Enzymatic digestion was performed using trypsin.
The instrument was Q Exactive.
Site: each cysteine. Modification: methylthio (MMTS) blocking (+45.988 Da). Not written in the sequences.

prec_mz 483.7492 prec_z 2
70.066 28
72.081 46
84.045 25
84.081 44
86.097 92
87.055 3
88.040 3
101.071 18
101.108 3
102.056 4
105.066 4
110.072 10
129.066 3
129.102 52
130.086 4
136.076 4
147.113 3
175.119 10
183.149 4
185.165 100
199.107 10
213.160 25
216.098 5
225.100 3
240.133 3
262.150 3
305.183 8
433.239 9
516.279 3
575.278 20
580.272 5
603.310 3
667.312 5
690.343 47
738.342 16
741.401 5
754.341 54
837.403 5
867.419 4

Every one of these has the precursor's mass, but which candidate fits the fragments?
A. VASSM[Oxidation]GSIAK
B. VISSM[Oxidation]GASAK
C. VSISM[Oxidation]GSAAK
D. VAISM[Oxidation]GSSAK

Answer: B, VISSM[Oxidation]GASAK. Ion matches (b and y): 2 for A, 8 for B, 5 for C and 4 for D.

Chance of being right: 0.99
Fragment ions: 72.081 = V immonium | 84.081 = K-NH3 immonium | 86.097 = L/I immonium | 101.071 = internal GA-CO | 101.108 = K immonium | 129.066 = internal GA | 129.102 = y1-H2O | 130.086 = y1-NH3 | 147.113 = y1 | 185.165 = a2 | 213.160 = b2 | 216.098 = internal GAS | 305.183 = y3 | 433.239 = y5 | 516.279 = y6-CH4SO | 580.272 = y6 | 603.310 = y7-CH4SO | 667.312 = y7 | 690.343 = y8-CH4SO | 754.341 = y8 | 867.419 = y9